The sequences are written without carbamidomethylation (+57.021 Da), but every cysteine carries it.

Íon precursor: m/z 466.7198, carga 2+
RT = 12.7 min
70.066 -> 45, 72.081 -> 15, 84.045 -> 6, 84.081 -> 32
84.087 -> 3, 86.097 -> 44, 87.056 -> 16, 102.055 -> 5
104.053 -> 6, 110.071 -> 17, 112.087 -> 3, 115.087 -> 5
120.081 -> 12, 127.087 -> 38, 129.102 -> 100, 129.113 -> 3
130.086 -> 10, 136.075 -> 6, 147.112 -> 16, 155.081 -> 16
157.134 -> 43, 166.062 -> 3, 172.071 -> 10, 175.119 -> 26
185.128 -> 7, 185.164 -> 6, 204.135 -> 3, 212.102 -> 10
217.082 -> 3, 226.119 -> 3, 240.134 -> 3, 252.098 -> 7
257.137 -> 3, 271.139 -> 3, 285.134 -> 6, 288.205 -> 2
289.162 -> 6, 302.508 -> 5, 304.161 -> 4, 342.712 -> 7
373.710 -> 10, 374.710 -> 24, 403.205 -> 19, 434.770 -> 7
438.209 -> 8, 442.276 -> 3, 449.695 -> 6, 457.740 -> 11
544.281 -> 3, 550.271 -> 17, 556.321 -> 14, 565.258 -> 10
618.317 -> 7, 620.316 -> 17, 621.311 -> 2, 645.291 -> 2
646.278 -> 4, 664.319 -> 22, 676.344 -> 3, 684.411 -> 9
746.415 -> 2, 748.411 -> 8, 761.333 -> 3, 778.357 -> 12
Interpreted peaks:
| m/z | ion |
|---|---|
| 175.119 | y1 +R |
| 289.162 | y2 +N |
| 403.205 | y3 +N |
| 550.271 | y4 +F |
| 664.319 | y5 +N |
| 778.357 | y6 +N |
| 438.209 | y7^2 +P |
| 155.081 | b2 +GP |
| 761.333 | y6-NH3 |
| 252.098 | b3-NH3 |
| 127.087 | a2 |
| 70.066 | immonium P |
| 87.056 | immonium N |
| 112.087 | immonium R-NH3 |
| 120.081 | immonium F |
| 129.113 | immonium R |
Rank 1: GPNNFNNR, secure
Calculated mass: 931.4260 Da | Cleavages seen: 7 of 7 | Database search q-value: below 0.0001 | Neutral mass: 931.425 Da

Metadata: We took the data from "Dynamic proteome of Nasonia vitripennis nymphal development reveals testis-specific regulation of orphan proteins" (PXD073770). The sample material stems from Nasonia vitripennis. The enzyme used for digestion was trypsin. The mass spectrometer used for acquisition was Q Exactive HF.